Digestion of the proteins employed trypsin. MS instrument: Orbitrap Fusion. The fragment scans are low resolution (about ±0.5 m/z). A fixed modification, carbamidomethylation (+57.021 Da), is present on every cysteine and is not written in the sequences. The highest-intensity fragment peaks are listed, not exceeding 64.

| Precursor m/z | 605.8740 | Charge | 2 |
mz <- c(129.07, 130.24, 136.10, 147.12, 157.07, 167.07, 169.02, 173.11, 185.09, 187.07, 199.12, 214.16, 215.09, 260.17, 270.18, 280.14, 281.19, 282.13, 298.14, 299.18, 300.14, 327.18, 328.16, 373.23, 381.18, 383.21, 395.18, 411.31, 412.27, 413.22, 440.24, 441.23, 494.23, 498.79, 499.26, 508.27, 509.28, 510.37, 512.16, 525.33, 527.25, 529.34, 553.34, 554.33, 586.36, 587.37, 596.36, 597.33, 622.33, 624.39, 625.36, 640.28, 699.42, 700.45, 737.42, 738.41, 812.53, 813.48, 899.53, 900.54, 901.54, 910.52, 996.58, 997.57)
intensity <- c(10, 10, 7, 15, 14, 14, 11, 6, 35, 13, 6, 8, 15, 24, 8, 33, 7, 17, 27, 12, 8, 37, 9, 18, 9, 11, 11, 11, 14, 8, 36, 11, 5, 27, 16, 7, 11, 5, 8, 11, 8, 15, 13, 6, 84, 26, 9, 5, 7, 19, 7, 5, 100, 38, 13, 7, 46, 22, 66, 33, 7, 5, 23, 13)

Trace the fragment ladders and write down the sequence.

Precursor at m/z 605.8740 and 2+, hence neutral mass 1209.733 Da.

y series, read from the C-terminus, beginning at water plus a proton (19.018):
y1 147.12: +128.10 = K/Q
y2 260.17: +113.05 = L/I
y3 373.23: +113.06 = L/I
y 529.34: +156.11 = possibly R, or G + V (order not shown)
y 586.36: +57.02 = G
y 699.42: +113.06 = L/I
y 812.53: +113.11 = L/I
y 899.53: +87.00 = S
y 996.58: +97.05 = P
Whole peptide (MH+) minus the last y ion: 214.16 = possibly D + V, or L/I + T (order not shown)

b ions, from the N-terminus, starting at a proton (1.007):
b2 215.09: +214.08 = possibly D + V, or L/I + T (order not shown)
b 512.16: +297.07 = possibly C(+57.02) + H (order not shown)
b 625.36: +113.20 = L/I

The steps fix {214.08}PSLLG{156.11}LL(K/Q), where a mass stands for residues that they leave open. I and L are not distinguished.

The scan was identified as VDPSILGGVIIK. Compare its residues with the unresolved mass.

VD accounts for the 214.08 gap (calc. 214.095).
GV accounts for the 156.11 gap (calc. 156.090).
Whole peptide: calculated 1209.733 Da, measured 1209.733.

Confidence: 99%
Peak labels:
- 699.42: y7
- 586.36: y6
- 899.53: y9
- 812.53: y8
- 700.45: y7 M+1
- 900.54: y9 M+1
- 498.79: y10++
- 587.37: y6 M+1
- 260.17: y2
- 996.58: y10
- 813.48: y8 M+1
- 373.23: y3
- 529.34: y5
- 147.12: y1
- 215.09: b2
- 997.57: y10 M+1
- 187.07: a2
- 129.07: y1-H2O
- 381.18: b4-H2O
- 512.16: b5
- 625.36: b6
- 494.23: b5-H2O